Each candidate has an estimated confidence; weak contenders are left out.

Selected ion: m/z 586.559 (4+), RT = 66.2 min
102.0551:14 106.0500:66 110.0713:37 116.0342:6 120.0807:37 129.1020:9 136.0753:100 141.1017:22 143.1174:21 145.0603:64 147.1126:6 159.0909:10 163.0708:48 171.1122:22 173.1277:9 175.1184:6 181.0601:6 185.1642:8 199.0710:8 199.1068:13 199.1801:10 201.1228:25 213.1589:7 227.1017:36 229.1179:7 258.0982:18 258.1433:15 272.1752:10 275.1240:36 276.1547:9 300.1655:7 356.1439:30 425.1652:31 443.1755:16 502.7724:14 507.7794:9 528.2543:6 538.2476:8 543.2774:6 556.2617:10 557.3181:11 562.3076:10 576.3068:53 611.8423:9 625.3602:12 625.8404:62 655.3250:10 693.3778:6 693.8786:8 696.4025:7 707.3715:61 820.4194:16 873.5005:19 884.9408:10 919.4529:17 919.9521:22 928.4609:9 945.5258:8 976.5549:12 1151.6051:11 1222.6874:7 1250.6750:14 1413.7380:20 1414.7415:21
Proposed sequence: HHYLRPSLFVYPEESLVIGS (99%)
PTMs: none; Elemental formula: C110H163N27O30; Observed mass: 2342.207 Da; Termini: one end was not made by the enzyme; Residues whose order the peaks leave open: Y3-R5, P6-L8, P12-E13, L16-V17
Identified fragments:
| m/z | ion |
|---|---|
| 102.0551 | Imm-E |
| 106.0500 | y1 |
| 110.0713 | Imm-H |
| 120.0807 | Imm-F |
| 136.0753 | Imm-Y |
| 143.1174 | internal-IG-CO |
| 145.0603 | y2-H2O |
| 163.0708 | y2 |
| 171.1122 | internal-IG |
| 173.1277 | internal-SL-CO |
| 185.1642 | internal-LV-CO |
| 199.1068 | internal-PE-CO |
| 201.1228 | internal-SL |
| 213.1589 | internal-LV |
| 227.1017 | internal-PE |
| 258.1433 | y3-H2O |
| 275.1240 | b2 |
| 276.1547 | y3 |
| 356.1439 | internal-PEE |
| 443.1755 | internal-PEES |
| 502.7724 | b8 2+ |
| 556.2617 | internal-PEESL |
| 576.3068 | b9 2+ |
| 625.8404 | b10 2+ |
| 655.3250 | internal-PEESLV |
| 707.3715 | b5 |
| 820.4194 | b13 2+ |
| 884.9408 | b14 2+ |
| 919.4529 | b15-H2O 2+ |
| 919.9521 | b15-NH3 2+ |
| 928.4609 | b15 2+ |
| 1151.6051 | b9 |
| 1222.6874 | a10 |
| 1250.6750 | b10 |
| 1413.7380 | b11 |
| 1414.7415 | b11 isotope |

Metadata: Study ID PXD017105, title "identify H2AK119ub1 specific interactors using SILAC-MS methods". Species sampled: Homo sapiens. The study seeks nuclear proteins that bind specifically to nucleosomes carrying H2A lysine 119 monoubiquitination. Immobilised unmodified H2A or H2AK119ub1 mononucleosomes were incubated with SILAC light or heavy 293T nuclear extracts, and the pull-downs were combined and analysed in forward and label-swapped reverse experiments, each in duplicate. Recorded for this sample: strain: HEK293T; material: nuclear extract pull-down; extract: mononucleosome pull-down, in-gel digest; bait: H2AK119ub1 mononucleosome and unmodified H2A mononucleosome mixed. Proteins were subjected to digestion with trypsin. The peptide ions were fragmented by HCD; the mass spectrometer was Q Exactive.